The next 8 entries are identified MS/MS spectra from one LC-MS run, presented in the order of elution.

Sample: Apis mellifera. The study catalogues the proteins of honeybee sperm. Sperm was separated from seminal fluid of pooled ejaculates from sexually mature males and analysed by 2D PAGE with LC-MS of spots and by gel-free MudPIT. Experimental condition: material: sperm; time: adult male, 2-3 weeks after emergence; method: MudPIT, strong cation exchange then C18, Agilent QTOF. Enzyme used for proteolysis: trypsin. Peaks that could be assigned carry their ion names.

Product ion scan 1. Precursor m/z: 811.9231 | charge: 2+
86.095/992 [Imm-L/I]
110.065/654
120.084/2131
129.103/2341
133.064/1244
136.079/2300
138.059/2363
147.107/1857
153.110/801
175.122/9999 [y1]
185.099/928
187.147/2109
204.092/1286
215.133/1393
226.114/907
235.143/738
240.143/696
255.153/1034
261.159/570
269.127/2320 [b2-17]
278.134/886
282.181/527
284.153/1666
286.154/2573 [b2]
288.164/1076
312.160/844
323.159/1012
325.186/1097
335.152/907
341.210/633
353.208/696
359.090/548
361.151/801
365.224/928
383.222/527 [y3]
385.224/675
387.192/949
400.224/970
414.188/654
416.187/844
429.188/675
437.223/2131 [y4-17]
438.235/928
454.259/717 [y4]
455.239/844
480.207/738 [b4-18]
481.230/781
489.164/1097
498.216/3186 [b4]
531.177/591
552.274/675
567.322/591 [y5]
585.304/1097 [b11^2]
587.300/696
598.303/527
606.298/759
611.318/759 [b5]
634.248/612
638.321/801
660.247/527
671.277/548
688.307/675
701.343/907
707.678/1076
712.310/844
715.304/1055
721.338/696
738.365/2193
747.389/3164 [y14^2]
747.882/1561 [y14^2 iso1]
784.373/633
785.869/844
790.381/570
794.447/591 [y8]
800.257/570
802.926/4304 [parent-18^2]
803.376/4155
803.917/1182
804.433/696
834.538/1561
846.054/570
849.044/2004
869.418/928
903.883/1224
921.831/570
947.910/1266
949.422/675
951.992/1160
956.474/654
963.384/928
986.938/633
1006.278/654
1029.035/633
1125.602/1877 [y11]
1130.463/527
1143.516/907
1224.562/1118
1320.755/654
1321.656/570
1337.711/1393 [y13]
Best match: ERPDLSMGVAIAAHR
Confidence: almost certain
From protein: Uncharacterized protein LOC102654799 (LOC102654799, A0A7M7MWM1) | Location: 92-106

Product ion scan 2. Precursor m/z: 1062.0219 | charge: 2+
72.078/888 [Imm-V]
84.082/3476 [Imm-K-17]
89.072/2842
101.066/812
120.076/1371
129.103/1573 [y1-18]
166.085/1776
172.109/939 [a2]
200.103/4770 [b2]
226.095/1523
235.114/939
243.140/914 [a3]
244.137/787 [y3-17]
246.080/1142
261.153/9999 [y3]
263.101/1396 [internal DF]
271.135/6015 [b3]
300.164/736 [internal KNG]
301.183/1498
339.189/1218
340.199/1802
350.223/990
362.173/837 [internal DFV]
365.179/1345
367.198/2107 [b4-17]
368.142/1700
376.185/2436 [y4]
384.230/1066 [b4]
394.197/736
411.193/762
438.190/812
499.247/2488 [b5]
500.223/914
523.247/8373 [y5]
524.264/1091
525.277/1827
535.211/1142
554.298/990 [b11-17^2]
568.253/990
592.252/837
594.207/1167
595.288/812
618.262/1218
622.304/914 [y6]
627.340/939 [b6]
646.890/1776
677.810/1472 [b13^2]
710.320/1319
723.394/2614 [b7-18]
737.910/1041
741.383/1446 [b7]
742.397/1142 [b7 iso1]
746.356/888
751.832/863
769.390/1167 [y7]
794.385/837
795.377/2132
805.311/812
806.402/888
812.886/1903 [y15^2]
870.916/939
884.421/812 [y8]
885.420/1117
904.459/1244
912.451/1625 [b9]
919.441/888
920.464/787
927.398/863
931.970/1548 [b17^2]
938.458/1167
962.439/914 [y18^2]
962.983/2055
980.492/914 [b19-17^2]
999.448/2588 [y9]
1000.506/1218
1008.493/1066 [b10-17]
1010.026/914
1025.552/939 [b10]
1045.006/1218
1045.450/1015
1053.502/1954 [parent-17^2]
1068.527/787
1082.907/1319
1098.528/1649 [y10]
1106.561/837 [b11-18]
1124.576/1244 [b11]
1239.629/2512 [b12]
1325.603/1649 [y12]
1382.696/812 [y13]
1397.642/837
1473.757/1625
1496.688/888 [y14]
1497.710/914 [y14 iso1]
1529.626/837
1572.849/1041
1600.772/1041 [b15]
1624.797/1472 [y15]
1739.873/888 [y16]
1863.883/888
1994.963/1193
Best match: AQALDKNGNLVDDFVFDGGK
Confidence: almost certain
From protein: L-2-hydroxyglutarate dehydrogenase, mitochondrial (410999, A0A7M7GZX1) | Location: 397-416

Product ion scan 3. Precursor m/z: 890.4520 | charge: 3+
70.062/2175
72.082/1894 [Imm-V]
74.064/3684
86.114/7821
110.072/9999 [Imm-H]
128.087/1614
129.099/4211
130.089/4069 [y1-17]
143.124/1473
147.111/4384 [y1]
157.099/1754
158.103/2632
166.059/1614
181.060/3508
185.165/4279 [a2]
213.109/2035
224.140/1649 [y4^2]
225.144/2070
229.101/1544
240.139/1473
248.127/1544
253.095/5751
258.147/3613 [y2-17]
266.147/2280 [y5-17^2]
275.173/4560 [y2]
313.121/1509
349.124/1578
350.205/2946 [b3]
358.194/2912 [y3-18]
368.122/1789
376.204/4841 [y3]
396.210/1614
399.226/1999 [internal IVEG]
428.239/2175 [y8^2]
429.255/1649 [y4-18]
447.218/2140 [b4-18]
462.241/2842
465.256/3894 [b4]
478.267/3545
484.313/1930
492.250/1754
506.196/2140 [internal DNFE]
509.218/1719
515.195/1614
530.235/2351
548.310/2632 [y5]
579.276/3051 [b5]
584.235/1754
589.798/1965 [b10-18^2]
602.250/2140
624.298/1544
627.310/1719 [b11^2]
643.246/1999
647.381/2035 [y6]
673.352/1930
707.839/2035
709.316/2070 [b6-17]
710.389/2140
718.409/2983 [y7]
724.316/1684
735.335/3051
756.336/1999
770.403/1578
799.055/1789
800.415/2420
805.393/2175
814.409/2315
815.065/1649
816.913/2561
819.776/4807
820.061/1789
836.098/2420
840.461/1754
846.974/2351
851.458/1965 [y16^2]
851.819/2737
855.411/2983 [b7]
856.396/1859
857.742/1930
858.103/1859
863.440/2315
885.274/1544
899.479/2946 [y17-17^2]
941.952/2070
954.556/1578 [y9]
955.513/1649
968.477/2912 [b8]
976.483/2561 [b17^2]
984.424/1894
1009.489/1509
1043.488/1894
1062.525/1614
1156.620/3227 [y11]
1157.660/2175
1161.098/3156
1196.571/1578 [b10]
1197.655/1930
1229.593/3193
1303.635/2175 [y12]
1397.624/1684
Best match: VIHDNFEIVEGLM(ox)TTVHAVTATQK
Confidence: almost certain
From protein: Glyceraldehyde-3-phosphate dehydrogenase (410122, A0A088AHC8) | Location: 160-183

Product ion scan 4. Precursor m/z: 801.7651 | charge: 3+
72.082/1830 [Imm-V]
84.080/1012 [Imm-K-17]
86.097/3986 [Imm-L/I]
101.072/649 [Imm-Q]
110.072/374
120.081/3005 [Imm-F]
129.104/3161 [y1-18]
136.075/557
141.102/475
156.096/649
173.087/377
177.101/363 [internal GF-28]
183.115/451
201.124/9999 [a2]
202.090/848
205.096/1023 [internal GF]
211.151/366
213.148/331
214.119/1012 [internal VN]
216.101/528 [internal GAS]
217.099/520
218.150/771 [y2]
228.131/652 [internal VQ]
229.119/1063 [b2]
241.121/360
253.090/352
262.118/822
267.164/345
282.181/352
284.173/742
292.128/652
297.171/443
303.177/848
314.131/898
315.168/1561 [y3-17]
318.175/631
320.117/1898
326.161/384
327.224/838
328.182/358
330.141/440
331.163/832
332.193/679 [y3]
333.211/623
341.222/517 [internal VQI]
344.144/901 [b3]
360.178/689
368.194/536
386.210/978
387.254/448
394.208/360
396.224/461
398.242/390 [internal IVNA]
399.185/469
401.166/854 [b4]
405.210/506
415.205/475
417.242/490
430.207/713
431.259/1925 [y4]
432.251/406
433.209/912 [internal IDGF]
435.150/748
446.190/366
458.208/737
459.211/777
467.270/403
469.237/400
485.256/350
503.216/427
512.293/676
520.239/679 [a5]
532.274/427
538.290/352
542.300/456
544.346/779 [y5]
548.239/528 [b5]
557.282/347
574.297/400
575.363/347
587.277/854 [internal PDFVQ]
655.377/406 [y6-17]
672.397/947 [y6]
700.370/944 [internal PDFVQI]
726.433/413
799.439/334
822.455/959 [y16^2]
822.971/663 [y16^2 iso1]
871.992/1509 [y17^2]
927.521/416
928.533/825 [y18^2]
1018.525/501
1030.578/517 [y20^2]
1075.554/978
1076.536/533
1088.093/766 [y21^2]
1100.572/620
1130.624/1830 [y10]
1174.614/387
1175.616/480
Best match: DIDGFLVGGASLKPDFVQIVNAK
Confidence: almost certain
From protein: Triosephosphate isomerase (Tpi, A4ZXC4) | Location: 224-246

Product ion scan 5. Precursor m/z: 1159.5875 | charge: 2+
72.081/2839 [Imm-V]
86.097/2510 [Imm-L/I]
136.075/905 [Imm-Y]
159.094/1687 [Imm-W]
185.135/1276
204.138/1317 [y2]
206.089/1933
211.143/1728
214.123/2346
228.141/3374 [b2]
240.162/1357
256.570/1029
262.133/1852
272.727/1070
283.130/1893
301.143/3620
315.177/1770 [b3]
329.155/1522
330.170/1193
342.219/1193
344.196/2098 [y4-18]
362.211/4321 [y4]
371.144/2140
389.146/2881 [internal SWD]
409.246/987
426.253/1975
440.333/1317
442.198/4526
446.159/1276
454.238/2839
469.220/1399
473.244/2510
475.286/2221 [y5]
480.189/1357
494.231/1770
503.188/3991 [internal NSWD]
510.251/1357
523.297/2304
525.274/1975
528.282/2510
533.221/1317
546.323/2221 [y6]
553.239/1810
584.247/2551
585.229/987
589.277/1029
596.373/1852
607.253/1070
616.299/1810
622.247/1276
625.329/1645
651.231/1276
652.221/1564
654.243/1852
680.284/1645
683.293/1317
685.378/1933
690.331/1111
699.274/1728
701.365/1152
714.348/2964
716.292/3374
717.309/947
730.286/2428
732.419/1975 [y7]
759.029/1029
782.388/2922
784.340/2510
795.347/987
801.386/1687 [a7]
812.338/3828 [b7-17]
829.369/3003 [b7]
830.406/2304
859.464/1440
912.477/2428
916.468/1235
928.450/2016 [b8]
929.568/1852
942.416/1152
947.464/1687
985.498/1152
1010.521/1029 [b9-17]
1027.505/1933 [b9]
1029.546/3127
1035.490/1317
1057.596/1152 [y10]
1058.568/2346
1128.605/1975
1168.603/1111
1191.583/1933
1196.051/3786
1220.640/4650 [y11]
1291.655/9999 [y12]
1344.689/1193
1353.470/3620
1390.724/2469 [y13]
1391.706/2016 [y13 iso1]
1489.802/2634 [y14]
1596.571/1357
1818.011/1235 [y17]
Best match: INSWDNVVVAYEPVWAIGTGK
Confidence: almost certain
From protein: Triosephosphate isomerase (Tpi, A4ZXC4) | Location: 153-173

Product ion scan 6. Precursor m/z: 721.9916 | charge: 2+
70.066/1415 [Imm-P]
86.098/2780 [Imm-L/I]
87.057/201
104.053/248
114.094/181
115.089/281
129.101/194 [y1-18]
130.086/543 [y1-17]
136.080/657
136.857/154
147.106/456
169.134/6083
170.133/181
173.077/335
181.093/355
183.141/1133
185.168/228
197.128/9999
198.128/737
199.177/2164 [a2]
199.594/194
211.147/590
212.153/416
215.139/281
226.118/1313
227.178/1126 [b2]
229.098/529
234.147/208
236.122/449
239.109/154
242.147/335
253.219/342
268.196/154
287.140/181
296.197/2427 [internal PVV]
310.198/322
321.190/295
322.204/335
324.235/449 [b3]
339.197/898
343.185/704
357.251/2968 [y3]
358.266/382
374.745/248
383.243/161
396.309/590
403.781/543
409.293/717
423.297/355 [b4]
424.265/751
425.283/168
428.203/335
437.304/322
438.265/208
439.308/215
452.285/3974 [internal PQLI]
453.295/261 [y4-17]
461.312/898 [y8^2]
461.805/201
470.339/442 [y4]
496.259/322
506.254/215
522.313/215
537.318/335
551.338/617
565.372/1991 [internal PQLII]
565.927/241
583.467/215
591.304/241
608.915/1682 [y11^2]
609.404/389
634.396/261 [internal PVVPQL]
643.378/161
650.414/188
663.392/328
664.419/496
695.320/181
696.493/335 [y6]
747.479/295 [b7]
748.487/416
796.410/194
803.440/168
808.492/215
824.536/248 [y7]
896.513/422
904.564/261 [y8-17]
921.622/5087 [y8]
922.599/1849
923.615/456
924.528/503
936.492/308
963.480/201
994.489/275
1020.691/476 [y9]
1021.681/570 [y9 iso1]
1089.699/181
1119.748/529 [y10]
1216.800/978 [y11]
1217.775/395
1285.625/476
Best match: ILPVVPQLIIPIK
Confidence: almost certain
From protein: Parkin coregulated gene protein homolog (552767, A0A7M7R9L8) | Location: 129-141

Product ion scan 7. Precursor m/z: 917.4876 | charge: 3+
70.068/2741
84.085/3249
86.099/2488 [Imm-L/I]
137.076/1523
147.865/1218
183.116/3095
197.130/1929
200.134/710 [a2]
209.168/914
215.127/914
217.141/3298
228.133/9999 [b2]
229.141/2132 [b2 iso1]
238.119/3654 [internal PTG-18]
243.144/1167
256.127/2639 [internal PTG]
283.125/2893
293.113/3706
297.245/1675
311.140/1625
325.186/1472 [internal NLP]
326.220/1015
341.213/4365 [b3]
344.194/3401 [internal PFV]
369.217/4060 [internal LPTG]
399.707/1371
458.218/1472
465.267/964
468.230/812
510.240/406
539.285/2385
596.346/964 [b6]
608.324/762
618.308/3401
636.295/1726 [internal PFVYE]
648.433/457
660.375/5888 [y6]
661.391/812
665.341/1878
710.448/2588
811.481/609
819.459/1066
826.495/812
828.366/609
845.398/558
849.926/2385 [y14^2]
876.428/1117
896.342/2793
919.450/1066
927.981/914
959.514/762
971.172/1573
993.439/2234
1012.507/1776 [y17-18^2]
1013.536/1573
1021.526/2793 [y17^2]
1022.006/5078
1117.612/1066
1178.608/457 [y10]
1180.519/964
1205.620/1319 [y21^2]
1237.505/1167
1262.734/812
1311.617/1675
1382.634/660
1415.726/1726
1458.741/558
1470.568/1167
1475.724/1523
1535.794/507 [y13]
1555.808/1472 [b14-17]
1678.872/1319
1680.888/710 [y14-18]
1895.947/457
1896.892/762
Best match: LNLPTGIPFVYELDENFKPVVSMK
Confidence: highly likely
From protein: Phosphoglycerate mutase (PGAM2, A0A7M7RBA5) | Location: 209-232

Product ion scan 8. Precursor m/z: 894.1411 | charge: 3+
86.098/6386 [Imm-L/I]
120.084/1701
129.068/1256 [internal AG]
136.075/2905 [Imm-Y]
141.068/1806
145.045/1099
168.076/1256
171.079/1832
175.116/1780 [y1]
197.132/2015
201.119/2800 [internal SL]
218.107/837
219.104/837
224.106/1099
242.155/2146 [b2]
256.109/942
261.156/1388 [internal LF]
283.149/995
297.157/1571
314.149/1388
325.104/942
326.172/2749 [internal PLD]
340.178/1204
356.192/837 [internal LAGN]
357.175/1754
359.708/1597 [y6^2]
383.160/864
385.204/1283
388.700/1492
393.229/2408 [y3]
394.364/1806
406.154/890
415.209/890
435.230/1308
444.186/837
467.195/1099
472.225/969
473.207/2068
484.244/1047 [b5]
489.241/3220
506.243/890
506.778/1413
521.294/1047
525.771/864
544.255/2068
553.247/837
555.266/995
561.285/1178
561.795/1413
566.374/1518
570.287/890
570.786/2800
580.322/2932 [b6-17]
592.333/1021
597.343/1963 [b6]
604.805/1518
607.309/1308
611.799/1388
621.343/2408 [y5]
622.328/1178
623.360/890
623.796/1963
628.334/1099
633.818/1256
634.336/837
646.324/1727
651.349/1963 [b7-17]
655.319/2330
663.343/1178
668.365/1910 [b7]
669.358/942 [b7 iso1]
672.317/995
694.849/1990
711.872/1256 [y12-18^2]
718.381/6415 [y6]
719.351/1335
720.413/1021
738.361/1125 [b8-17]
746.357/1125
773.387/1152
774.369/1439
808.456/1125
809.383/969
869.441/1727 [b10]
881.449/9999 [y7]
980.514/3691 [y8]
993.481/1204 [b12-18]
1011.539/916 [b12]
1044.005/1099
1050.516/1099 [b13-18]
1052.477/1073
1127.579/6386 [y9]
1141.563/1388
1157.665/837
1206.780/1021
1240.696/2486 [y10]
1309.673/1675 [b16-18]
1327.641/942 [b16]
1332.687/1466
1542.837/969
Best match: QLAGNLASGGAAGATSLLFVYPLDFAR
Confidence: almost certain
From protein: Flotillin-1 isoform X5 (551337, A0A7M7IGE5) | Location: 437-463